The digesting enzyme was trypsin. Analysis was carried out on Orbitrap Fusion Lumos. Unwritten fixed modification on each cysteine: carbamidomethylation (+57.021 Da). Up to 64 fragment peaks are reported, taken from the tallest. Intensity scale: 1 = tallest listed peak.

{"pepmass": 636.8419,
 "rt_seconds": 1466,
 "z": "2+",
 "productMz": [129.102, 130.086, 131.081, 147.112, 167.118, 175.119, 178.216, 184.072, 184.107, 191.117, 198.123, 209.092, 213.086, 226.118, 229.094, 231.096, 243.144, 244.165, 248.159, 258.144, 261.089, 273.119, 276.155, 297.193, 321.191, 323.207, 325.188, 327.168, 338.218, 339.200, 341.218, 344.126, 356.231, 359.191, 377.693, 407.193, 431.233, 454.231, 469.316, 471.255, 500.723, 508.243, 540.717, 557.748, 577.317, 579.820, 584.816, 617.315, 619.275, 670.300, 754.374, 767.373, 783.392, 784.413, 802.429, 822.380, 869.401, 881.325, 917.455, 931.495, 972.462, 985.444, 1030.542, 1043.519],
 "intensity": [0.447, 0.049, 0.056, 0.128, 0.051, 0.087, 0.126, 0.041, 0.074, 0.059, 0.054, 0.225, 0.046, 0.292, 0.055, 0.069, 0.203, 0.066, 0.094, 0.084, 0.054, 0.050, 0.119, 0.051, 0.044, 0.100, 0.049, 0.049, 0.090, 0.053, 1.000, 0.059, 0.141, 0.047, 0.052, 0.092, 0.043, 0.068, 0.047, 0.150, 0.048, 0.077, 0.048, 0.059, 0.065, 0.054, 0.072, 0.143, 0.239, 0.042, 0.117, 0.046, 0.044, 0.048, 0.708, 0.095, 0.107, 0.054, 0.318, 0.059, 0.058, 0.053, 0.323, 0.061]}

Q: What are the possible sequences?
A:
1) NKLDPQTVETK | 0.99

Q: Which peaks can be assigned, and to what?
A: 129.102: y1-H2O, 130.086: y1-NH3, 147.112: y1, 226.118: b2-NH3, 243.144: b2, 248.159: y2, 327.168: int(PQT), 338.218: b3-H2O, 339.200: b3-NH3, 356.231: b3, 359.191: y3-H2O, 454.231: b4-NH3, 471.255: b4, 577.317: y5, 579.820: y10^2, 784.413: y7-H2O, 802.429: y7, 917.455: y8, 1030.542: y9

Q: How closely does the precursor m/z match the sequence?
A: The error is -2.3 ppm, given a calculated m/z of 636.8433.